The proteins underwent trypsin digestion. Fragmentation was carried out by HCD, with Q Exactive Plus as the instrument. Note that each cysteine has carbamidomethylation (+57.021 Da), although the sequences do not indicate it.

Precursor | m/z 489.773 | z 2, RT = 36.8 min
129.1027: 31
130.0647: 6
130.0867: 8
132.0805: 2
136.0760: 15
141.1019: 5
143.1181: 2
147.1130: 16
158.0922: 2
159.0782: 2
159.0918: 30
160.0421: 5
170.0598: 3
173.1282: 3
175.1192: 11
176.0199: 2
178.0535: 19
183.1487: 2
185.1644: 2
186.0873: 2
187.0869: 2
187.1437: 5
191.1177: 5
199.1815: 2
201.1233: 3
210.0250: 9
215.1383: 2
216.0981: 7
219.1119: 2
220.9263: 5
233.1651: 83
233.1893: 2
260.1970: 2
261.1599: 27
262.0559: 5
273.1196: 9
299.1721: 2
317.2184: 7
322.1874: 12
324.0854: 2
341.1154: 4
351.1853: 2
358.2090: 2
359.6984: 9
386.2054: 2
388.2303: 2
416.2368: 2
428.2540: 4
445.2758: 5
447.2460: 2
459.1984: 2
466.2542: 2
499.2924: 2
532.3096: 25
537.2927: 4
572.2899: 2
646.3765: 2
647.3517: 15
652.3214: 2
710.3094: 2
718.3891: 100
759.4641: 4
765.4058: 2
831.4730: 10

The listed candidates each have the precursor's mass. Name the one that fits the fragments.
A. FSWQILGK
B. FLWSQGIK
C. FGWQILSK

Pick B, FLWSQGIK.

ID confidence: 99%
Peak assignments: y6 718.3891, a2 233.1651, y1-H2O 129.1027, Imm-W 159.0918, b2 261.1599, y5 532.3096, y1 147.1130, y7 831.4730, y6++ 359.6984, int. SQG 273.1196, y1-NH3 130.0867, y3 317.2184, int. SQ 216.0981, y4 445.2758, y4-NH3 428.2540, int. SQGI 386.2054, int. QGI 299.1721, y6-NH3++ 351.1853, int. QG-CO 158.0922, y2 260.1970, y7++ 416.2368, int. QG 186.0873, int. WSQG 459.1984